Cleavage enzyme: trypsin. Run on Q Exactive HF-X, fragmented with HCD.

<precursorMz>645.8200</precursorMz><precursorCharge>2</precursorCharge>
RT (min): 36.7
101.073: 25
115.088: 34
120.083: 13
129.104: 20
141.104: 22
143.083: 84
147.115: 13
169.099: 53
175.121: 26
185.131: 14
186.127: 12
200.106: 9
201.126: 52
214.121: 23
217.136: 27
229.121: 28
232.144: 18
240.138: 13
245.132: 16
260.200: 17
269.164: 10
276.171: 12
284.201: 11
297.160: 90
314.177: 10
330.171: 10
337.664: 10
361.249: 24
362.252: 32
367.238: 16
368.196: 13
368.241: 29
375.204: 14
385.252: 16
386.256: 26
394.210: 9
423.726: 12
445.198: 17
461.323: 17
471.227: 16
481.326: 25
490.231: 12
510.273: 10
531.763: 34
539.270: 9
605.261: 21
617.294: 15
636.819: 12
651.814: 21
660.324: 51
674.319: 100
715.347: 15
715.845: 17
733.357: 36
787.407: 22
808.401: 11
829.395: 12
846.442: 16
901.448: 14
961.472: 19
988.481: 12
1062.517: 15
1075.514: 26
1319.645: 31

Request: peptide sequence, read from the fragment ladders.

The precursor appears at m/z 645.8200 with charge 2+; its neutral mass is 1289.625 Da.

y ions in order from the C-terminus, measured from water plus a proton (19.018):
y1 175.121: +156.103 = R
y3 375.204: +200.083 = possibly A + E
y4 490.231: +115.027 = D
y5 605.261: +115.030 = D
y6 733.357: +128.096 = K
y7 846.442: +113.085 = L/I
y8 961.472: +115.030 = D
y9 1062.517: +101.045 = T
Taking the last y ion from MH+ leaves 228.12 = possibly D + L/I, or E + V

b ladder from the N-terminus, baseline proton = 1.007:
b2 229.121: +228.114 = possibly D + L/I, or E + V
b3 330.171: +101.050 = T
b4 445.198: +115.027 = D

From these steps alone: [228.114]TDLKDD[200.083]R. L = Leu or Ile.

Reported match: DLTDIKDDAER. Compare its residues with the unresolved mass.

228.114 = DL (calculated 228.111)
200.083 = AE (calculated 200.080)
Its calculated mass is 1289.610 Da, and the precursor gives 1289.625.

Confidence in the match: confident
Peak assignments: {"y1": 175.121, "a2": 201.126, "b2": 229.121, "b3": 330.171, "y3": 375.204, "y7++": 423.726, "b4": 445.198, "y4": 490.231, "y9++": 531.763, "y5": 605.261, "precursor-H2O++": 636.819, "y6-H2O": 715.347, "y6": 733.357, "y7": 846.442, "y8": 961.472, "y9": 1062.517}